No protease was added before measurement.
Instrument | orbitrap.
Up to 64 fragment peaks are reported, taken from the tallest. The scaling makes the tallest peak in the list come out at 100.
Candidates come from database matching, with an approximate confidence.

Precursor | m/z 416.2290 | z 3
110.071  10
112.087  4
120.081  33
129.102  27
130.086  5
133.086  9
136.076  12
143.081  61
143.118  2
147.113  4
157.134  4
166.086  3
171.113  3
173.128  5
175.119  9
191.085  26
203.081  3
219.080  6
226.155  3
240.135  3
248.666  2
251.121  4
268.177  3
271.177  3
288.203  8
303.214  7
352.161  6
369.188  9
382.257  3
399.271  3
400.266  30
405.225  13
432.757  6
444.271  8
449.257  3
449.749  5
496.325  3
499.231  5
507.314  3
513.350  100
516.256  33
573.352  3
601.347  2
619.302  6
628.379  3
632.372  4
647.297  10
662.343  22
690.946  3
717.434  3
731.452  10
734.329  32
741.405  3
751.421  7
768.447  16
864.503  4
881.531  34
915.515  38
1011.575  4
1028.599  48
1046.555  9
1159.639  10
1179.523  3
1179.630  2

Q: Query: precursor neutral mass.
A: (m/z − 1.00728) × 3 = 1245.665 Da.

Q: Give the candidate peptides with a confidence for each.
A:
#1 SMFPRDPKRL [99%]

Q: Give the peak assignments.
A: y4+ = 513.350; y8+ = 1028.599; y7+ = 881.531; int(FPRD) = 516.256; immonium F = 120.081; b6+ = 734.329; a2+ = 191.085; y9+ = 1159.639; int(PRD) = 369.188; y2+ = 288.203; y7-NH3++ = 432.757; b5+ = 619.302; b2+ = 219.080; immonium R-NH3 = 112.087; y8-NH3+ = 1011.575; y7-NH3+ = 864.503; y3-NH3+ = 399.271; y4-NH3+ = 496.325; int(PK) = 226.155; y2-NH3+ = 271.177; y5+ = 628.379; int(PKR) = 382.257; y4-NH3++ = 248.666

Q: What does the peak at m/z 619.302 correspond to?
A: Assignment for m/z 619.302: b5+, i.e. the first 5 residues (SMFPR), charge 1+.

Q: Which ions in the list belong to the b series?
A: b2, b5 and b6.